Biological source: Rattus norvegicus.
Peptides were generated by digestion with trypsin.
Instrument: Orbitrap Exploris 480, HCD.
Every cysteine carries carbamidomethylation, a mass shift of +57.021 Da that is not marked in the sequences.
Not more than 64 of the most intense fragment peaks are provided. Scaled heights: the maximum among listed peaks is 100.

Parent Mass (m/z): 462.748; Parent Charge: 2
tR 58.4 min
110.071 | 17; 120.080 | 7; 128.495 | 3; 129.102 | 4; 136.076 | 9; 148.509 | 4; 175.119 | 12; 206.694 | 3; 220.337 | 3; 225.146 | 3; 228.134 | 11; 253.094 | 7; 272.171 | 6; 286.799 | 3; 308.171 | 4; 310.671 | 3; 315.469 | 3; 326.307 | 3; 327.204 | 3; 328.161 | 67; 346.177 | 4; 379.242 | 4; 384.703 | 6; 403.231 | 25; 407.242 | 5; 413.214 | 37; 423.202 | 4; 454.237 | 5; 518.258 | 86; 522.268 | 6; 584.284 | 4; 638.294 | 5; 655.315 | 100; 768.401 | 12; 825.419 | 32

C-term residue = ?
Residue: arginine (R).

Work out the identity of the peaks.
175.119: y1
403.231: y3
518.258: y4
655.315: y5
328.161: y5 2+
768.401: y6
384.703: y6 2+
825.419: y7
413.214: y7 2+
407.242: b4
522.268: b5
638.294: y5-NH3
129.102: a2
379.242: a4
454.237: precursor-NH3 2+
253.094: internal HD
308.171: internal GIH
423.202: internal GIHD
110.071: Imm-H

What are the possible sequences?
{"VGIHDVER": 0.99}

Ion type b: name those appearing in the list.
b4 and b5.

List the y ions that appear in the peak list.
y1, y3, y4, y5, y6 and y7.

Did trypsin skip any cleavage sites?
It has none.

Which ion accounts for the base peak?
m/z 655.315: y5, the last 5 residues (HDVER), charge 1+.